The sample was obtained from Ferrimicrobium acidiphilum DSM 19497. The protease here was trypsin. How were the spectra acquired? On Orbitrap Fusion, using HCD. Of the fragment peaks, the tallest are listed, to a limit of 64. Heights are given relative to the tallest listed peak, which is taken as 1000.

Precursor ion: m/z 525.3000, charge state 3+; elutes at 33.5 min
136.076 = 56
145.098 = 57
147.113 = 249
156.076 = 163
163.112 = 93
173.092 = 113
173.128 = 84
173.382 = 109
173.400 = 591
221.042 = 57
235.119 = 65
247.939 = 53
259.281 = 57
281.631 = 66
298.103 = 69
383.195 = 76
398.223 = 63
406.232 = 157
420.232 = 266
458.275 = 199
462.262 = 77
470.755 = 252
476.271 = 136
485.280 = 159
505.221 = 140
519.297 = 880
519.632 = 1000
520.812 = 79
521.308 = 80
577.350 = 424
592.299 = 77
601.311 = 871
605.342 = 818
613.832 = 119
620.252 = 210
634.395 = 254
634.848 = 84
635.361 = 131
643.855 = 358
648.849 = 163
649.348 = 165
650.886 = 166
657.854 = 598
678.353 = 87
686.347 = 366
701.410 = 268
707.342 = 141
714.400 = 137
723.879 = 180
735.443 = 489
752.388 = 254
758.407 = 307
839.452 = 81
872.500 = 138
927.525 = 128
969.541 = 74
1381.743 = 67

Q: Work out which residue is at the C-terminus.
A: Residue: lysine (K).

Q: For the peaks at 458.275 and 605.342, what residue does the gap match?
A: Between the peaks lies a gap of 147.067, matching phenylalanine (F), for which the residue mass is 147.068.

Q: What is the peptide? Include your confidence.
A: RTSLFPHTFGGIIK (prob. 99%)

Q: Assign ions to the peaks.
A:
mz,ion
147.113,y1
634.395,y6
735.443,y7
872.500,y8
485.280,y9²⁺
458.275,b4
605.342,b5
839.452,b7
420.232,b7²⁺
470.755,b8²⁺
601.311,b11²⁺
657.854,b12²⁺
714.400,b13²⁺
476.271,y9-H2O²⁺
592.299,b11-H2O²⁺
648.849,b12-H2O²⁺
577.350,a5
519.297,precursor-H2O³⁺
519.632,precursor-NH3³⁺
235.119,int PH
649.348,b12-H2O²⁺ isotope

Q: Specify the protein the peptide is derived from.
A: DUF1634 domain-containing protein (FEAC_19260, A0A0D8FT74), residues 69 to 82.

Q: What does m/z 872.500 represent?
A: mz=872.500; ion=y8; description=the last 8 residues (HTFGGIIK), charge 1+